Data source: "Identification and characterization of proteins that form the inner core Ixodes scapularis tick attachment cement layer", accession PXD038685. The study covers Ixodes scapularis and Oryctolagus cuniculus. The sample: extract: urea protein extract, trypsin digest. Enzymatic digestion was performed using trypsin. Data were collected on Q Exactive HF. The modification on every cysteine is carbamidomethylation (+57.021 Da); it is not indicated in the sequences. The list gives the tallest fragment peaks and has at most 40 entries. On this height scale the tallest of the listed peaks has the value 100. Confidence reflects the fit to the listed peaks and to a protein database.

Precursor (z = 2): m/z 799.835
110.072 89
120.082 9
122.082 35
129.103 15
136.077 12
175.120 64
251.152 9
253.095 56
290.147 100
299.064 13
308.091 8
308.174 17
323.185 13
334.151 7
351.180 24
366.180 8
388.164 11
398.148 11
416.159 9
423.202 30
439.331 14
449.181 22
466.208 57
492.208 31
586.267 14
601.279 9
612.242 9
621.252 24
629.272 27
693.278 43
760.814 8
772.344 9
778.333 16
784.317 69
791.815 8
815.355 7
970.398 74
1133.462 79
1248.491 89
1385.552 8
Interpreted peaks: 175.12 is y1; 290.15 is y2; 492.21 is y4; 621.25 is y5; 784.32 is y6; 970.40 is y7; 1133.46 is y8; 1248.49 is y9; 1385.55 is y10; 693.28 is y10^2+; 351.18 is b3; 466.21 is b4; 629.27 is b5; 815.36 is b6; 323.19 is a3; 601.28 is a5; 251.15 is int. LH; 253.10 is int. HD; 366.18 is int. LHD; 416.16 is int. HDY; 110.07 is imm. H; 136.08 is imm. Y
Best candidate: [+43.0058]-GLHDYWYESDDR, probable
Mods: carbamylation on the N-terminus; Molecular formula: C70H91N19O25; Explained intensity: 78%; Bonds covered: 9 of 11; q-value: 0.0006